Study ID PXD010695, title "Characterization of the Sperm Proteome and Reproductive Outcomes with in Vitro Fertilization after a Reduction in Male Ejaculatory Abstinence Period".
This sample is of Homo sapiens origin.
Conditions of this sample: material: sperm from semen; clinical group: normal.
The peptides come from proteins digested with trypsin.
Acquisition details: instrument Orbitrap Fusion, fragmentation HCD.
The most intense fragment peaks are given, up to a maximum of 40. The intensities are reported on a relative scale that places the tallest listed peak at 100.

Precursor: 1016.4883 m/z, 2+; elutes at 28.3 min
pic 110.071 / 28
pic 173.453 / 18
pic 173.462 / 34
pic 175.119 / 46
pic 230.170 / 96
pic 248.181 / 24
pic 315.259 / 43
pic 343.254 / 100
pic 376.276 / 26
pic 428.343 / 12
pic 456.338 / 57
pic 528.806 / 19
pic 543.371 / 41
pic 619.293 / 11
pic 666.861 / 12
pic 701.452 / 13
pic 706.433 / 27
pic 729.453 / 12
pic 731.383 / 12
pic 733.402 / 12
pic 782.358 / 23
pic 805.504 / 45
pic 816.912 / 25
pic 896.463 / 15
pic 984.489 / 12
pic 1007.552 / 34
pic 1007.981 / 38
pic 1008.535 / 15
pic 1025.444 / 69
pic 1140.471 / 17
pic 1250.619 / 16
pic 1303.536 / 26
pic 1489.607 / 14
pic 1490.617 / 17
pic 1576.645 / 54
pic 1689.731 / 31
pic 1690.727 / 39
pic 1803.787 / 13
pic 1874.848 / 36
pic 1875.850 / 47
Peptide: (tmt)-LISWYDNEYGYSHR
Match probability: 0.99
Alternative assignments: nothing close
Monoisotopic mass: 2030.9689 Da
Explained intensity: 65%
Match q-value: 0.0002
From protein: Glyceraldehyde-3-phosphate dehydrogenase, testis-specific (GAPDHS, O14556)
Taxon: Homo sapiens
Precursor neutral mass: 2030.962 Da
Order taken from the database: N7-E8, G10-H13
Ion assignments: 110.071 immonium H | 175.119 y1 | 230.170 intact tag | 315.259 a1 | 343.254 b1 | 428.343 a2 | 456.338 b2 | 543.371 b3 | 619.293 y5 | 701.452 a4 | 729.453 b4 | 782.358 y6 | 1007.981 prec-NH3++ | 1025.444 y8 | 1140.471 y9 | 1250.619 b8 | 1303.536 y10 | 1489.607 y11 | 1490.617 y11 isotope | 1576.645 y12 | 1689.731 y13 | 1690.727 y13 isotope